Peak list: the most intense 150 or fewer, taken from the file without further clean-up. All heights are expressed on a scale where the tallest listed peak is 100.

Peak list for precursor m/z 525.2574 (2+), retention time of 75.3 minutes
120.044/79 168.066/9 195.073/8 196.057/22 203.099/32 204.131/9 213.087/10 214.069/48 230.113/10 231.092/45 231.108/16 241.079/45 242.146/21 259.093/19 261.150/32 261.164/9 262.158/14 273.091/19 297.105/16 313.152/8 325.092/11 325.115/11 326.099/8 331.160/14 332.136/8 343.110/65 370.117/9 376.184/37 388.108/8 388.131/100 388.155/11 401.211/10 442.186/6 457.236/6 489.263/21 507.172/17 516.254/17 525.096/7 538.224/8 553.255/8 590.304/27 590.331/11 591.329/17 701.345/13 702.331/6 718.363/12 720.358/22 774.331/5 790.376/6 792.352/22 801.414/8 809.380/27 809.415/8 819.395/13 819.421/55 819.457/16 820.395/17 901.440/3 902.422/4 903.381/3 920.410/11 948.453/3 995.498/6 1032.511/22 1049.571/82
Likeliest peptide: TETQTIDGK(cam) 65% or TETQTID(cam)GK 10% or another sequence or form 25%
The site of the modification is ambiguous.
Neutral mass: 1048.500 Da
Identified fragments for the first candidate: 819.421 y7, 231.092 b2, 376.184 y3, 203.099 a2, 261.150 y2, 590.304 y5, 489.263 y4, 516.254 precursor-H2O++, 331.160 internal-TQT, 701.345 y6-NH3, 718.363 y6, 401.211 y7-H2O++, 213.087 b2-H2O, 204.131 y1, 332.136 b3, 801.414 y7-H2O, 442.186 b4-H2O, 948.453 y8

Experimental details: The sample: organism: Helicobacter pylori. Peptides were generated by digestion with trypsin.